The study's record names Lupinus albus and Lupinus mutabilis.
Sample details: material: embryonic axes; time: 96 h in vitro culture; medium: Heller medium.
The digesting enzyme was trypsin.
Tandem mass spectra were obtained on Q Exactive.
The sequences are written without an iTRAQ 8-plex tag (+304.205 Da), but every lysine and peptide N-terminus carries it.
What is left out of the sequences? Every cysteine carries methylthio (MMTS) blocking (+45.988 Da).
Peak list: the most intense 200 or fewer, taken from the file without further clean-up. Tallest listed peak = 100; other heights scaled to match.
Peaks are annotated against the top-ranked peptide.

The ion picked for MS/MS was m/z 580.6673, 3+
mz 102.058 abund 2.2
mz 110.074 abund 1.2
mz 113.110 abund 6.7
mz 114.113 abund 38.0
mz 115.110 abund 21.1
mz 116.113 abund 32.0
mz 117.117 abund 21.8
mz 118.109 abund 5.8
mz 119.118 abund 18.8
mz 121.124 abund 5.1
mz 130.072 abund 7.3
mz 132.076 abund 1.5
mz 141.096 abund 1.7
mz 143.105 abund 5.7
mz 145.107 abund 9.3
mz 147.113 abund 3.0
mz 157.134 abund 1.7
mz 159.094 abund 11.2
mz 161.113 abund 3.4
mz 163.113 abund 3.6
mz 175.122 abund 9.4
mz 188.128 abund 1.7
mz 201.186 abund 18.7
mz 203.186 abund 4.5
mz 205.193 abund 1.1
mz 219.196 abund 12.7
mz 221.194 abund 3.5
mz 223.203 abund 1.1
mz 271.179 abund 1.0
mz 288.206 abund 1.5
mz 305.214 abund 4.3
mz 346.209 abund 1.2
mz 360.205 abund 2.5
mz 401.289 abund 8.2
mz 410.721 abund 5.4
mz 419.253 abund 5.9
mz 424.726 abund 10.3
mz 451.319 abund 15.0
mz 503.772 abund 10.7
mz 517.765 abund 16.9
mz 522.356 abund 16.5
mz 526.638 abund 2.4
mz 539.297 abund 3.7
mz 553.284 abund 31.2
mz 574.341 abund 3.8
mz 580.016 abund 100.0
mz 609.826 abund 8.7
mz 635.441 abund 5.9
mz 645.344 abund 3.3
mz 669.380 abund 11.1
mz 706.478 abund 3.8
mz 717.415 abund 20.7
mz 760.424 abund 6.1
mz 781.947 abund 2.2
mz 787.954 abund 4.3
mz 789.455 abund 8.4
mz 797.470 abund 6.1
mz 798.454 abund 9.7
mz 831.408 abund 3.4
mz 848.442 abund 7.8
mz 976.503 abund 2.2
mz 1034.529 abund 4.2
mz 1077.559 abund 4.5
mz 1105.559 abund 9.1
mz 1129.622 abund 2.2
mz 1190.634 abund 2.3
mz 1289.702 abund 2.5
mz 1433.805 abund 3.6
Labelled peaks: 114.113 = tag reporter, 116.113 = tag reporter, 553.284 = b6++, 117.117 = tag reporter, 115.110 = tag reporter, 119.118 = tag reporter, 517.765 = b5++, 522.356 = y2+, 451.319 = y1+, 159.094 = imm. W, 424.726 = b4++, 1105.559 = b6+, 609.826 = b7++, 848.442 = b4+, 113.110 = tag reporter, 635.441 = y3+, 118.109 = tag reporter, 1077.559 = a6+, 305.214 = intact tag, 1034.529 = b5+, 706.478 = y4+, 645.344 = b8++, 360.205 = b3++
Peptide: REEEWALAK (99%)
Chemical formula: C64[13C]14H126N20[15N]2O22 | Calculated monoisotopic mass: 1738.9827 Da | Precursor error: -1.5 ppm | Intensity explained: 48% | Cleavages seen: 6 of 8 | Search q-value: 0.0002 | Protein match: Putative ribosomal protein L7 (Lalb_Chr25g0278661, A0A6A4NB02) | Neutral mass: 1738.980 Da